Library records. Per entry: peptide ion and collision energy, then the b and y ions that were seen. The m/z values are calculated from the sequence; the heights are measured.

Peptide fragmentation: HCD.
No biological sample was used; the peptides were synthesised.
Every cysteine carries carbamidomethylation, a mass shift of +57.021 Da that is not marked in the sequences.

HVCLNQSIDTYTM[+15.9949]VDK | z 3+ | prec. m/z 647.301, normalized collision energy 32
147.113  16 <y1>;
237.135  34 <b2>;
255.628  7 <b4 2+>;
262.140  18 <y2>;
312.650  43 <b5 2+>;
361.208  19 <y3>;
376.679  49 <b6 2+>;
386.681  5 <y6 2+>;
397.165  52 <b3>;
420.195  22 <b7 2+>;
437.205  4 <y7 2+>;
508.244  21 <y4>;
510.249  59 <b4>;
584.774  3 <b10 2+>;
609.291  50 <y5>;
624.292  82 <b5>;
752.351  49 <b6>;
772.355  34 <y6>;
839.383  42 <b7>;
873.402  37 <y7>;
952.467  5 <b8>;
988.429  100 <y8>;
1067.494  8 <b9>;
1101.513  19 <y9>;
1168.542  2 <b10>;
1188.545  9 <y10>

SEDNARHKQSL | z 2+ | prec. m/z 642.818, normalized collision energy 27
347.193  8 <y3>;
469.726  22 <b8 2+>;
477.267  25 <y8 2+>;
533.755  100 <b9 2+>;
534.781  26 <y9 2+>;
577.271  39 <b10 2+>;
673.290  12 <b6>;
810.349  15 <b7>;
938.444  37 <b8>

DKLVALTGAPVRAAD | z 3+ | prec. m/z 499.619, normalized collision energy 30
134.045  37 <y1>;
205.082  2 <y2>;
244.129  6 <b2>;
314.674  55 <y6 2+>;
371.229  3 <b7 2+>;
456.282  8 <b4>;
527.319  17 <b5>;
531.289  10 <y5>;
628.341  100 <y6>;
640.403  12 <b6>;
699.378  6 <y7>;
756.400  25 <y8>;
798.472  13 <b8>;
857.448  6 <y9>;
869.509  3 <b9>

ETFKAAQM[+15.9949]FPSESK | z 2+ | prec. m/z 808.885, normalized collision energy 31
147.113  11 <y1>;
231.098  11 <b2>;
234.145  51 <y2>;
363.187  7 <y3>;
378.166  5 <b3>;
450.219  12 <y4>;
462.218  3 <b8 2+>;
506.261  8 <b4>;
547.272  100 <y5>;
577.298  28 <b5>;
620.306  33 <y11 2+>;
648.335  17 <b6>;
693.840  33 <y12 2+>;
694.341  44 <y6>;
744.364  17 <y13 2+>;
776.394  13 <b7>;
841.376  20 <y7>;
923.429  5 <b8>;
969.435  20 <y8>;
1040.472  57 <y9>;
1070.498  17 <b9>;
1111.509  75 <y10>;
1239.604  13 <y11>;
1383.625  9 <b12>;
1386.672  2 <y12>;
1470.657  2 <b13>

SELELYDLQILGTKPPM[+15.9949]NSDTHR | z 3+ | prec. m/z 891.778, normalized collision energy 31
175.119  18 <y1>;
217.082  100 <b2>;
330.166  49 <b3>;
413.226  26 <y3>;
459.209  35 <b4>;
535.738  46 <y9 2+>;
572.293  8 <b5>;
678.820  20 <y12 2+>;
735.356  22 <b6>;
735.362  22 <y13 2+>;
791.904  17 <y14 2+>;
855.933  10 <y15 2+>;
969.989  18 <y17 2+>;
973.416  8 <y8>;
1051.520  41 <y18 2+>;
1070.468  94 <y9>;
1108.062  16 <y19 2+>;
1172.584  16 <y20 2+>;
1293.647  9 <y22 2+>;
1356.632  18 <y12>;
1469.717  11 <y13>

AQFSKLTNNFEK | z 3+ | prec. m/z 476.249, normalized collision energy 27
147.113  6 <y1>;
200.103  28 <b2>;
276.155  3 <y2>;
347.171  1 <b3>;
423.224  3 <y3>;
497.272  14 <y8 2+>;
537.267  3 <y4>;
540.788  20 <y9 2+>;
614.322  100 <y10 2+>;
651.310  6 <y5>;
678.351  3 <y11 2+>;
752.357  17 <y6>;
865.441  17 <y7>;
993.536  3 <y8>;
1080.568  1 <y9>

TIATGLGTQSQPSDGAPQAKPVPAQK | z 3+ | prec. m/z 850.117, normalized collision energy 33
147.113  7 <y1>;
215.139  70 <b2>;
275.171  10 <y2>;
286.176  26 <b3>;
346.208  6 <y3>;
387.224  6 <b4>;
419.761  1 <y8 2+>;
443.261  100 <y4>;
483.790  1 <y9 2+>;
532.317  26 <y10 2+>;
542.330  2 <y5>;
557.329  3 <b6>;
567.835  1 <y11 2+>;
596.346  10 <y12 2+>;
614.351  1 <b7>;
639.382  39 <y6>;
653.859  2 <y13 2+>;
697.375  5 <y14 2+>;
745.902  32 <y15 2+>;
767.477  8 <y7>;
809.931  1 <y16 2+>;
838.515  6 <y8>;
843.457  1 <b9>;
853.447  9 <y17 2+>;
930.489  1 <b10>;
966.573  1 <y9>;
968.000  2 <y19 2+>;
996.511  6 <y20 2+>;
1053.053  1 <y21 2+>;
1053.545  1 <b22 2+>;
1058.548  1 <b11>;
1063.626  31 <y10>;
1081.564  4 <y22 2+>;
1132.088  1 <y23 2+>;
1134.663  2 <y11>;
1167.606  2 <y24 2+>;
1191.684  10 <y12>;
1306.711  3 <y13>;
1393.743  3 <y14>;
1490.796  29 <y15>;
1618.855  1 <y16>;
1705.887  1 <y17>

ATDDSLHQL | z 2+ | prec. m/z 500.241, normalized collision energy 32
132.102  10 <y1>;
173.092  58 <b2>;
260.160  13 <y2>;
288.119  2 <b3>;
397.219  72 <y3>;
464.722  4 <y8 2+>;
490.178  2 <b5>;
510.303  11 <y4>;
597.336  28 <y5>;
712.362  52 <y6>;
827.389  100 <y7>;
928.437  16 <y8>

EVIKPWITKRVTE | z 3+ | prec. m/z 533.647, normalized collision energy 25
148.060  11 <y1>;
229.118  30 <b2>;
249.108  4 <y2>;
316.690  4 <y5 2+>;
342.202  4 <b3>;
348.177  1 <y3>;
367.214  23 <y6 2+>;
377.218  1 <b6 2+>;
423.756  5 <y7 2+>;
433.760  1 <b7 2+>;
484.284  1 <b8 2+>;
504.278  7 <y4>;
516.795  2 <y8 2+>;
565.322  92 <y9 2+>;
626.382  2 <b10 2+>;
629.369  41 <y10 2+>;
632.373  12 <y5>;
675.916  2 <b11 2+>;
685.911  100 <y11 2+>;
726.440  3 <b12 2+>;
733.420  29 <y6>;
753.429  6 <b6>;
846.504  2 <y7>;
866.513  3 <b7>;
1129.636  5 <y9>

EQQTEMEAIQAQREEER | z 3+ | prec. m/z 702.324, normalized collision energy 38
175.119  43 <y1>;
258.108  16 <b2>;
304.162  60 <y2>;
359.678  1 <y5 2+>;
386.167  4 <b3>;
423.707  2 <y6 2+>;
433.204  11 <y3>;
459.225  9 <y7 2+>;
523.255  17 <y8 2+>;
562.247  11 <y4>;
579.797  14 <y9 2+>;
615.315  62 <y10 2+>;
679.837  53 <y11 2+>;
718.348  1 <y5>;
745.357  100 <y12 2+>;
809.878  62 <y13 2+>;
860.402  79 <y14 2+>;
901.405  10 <b15 2+>;
917.444  3 <y7>;
924.431  41 <y15 2+>;
1045.502  3 <y8>;
1158.586  5 <y9>;
1229.623  1 <y10>